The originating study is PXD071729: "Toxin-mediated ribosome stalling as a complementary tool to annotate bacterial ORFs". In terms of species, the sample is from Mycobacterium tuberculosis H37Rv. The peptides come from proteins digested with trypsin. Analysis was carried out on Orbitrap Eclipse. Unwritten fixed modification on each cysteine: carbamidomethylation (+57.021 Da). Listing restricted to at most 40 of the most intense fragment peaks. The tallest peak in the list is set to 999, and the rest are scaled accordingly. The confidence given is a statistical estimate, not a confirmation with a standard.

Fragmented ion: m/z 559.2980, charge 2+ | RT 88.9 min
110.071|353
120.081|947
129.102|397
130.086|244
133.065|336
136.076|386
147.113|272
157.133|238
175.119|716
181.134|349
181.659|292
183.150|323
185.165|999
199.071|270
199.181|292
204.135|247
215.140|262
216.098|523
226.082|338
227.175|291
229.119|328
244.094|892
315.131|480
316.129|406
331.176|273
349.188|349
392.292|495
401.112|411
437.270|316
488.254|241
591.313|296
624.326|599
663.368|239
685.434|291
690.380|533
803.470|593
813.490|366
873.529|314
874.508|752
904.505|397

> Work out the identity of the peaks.
129.10 y1-H2O, 130.09 y1-NH3, 147.11 y1, 216.10 a2, 226.08 b2-H2O, 244.09 b2, 315.13 b3, 331.18 y2-H2O, 349.19 y2, 591.31 y4, 690.38 y5, 803.47 y6, 874.51 y7

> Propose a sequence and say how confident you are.
NEALVEIW[Oxidation]K - 90%